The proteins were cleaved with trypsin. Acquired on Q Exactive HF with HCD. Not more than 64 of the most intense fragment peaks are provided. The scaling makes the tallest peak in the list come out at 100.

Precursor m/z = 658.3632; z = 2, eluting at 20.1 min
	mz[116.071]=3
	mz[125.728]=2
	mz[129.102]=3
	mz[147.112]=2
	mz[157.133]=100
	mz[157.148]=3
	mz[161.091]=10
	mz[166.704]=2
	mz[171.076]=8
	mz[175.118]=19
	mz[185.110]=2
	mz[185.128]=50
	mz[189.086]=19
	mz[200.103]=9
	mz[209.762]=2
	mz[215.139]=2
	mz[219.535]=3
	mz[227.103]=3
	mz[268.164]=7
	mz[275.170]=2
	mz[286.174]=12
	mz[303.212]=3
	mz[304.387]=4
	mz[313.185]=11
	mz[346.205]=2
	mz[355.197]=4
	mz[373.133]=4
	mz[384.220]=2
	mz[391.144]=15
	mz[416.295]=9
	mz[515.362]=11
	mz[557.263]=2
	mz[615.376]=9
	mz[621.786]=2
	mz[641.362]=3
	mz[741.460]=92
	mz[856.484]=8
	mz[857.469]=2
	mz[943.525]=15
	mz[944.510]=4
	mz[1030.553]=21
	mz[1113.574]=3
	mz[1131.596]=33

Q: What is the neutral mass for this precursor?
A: 1314.712 Da, i.e. (m/z − 1.00728) × 2.

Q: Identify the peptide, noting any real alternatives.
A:
1. AITSSDPEVLKR (prob. 99%)

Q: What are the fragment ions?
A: y1 (175.12), y2 (303.21), y3 (416.30), y4 (515.36), y6 (741.46), y7 (856.48), y8 (943.53), y9 (1030.55), y10 (1131.60), b2 (185.13), b3 (286.17), y10-H2O (1113.57), b3-H2O (268.16), b4-H2O (355.20), b6-H2O (557.26), a2 (157.13), int(TS-CO) (161.09), int(TS-H2O) (171.08), int(TS) (189.09), int(IT) (215.14), int(PE) (227.10), int(TSSD) (391.14)

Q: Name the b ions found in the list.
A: b2 and b3.

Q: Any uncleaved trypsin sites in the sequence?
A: The sequence shows 1: after K11.